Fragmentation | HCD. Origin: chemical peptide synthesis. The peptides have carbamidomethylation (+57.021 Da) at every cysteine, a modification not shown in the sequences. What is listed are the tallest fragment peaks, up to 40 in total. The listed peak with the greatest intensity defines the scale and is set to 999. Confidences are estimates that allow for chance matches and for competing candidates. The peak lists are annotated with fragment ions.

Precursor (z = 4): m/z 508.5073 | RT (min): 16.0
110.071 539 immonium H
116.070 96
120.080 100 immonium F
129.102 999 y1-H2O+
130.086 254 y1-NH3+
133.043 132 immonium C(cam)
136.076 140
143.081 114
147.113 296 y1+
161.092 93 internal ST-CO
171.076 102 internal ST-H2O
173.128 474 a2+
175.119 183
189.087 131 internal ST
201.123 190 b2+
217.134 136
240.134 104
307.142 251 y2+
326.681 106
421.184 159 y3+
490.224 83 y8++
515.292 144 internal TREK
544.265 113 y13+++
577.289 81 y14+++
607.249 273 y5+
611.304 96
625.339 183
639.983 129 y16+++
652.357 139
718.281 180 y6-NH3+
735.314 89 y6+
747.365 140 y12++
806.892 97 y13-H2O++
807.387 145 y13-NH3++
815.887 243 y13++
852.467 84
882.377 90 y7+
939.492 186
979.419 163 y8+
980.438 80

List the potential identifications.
{"LSTVHTREKPFQGENCK": "99%"}

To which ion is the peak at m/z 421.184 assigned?
The ion at m/z 421.184 is y3+, corresponding to the last 3 residues (NCK), charge 1+.

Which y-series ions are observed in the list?
y1, y2, y3, y5, y6, y7, y8, y12, y13, y14 and y16.

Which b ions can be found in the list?
b2.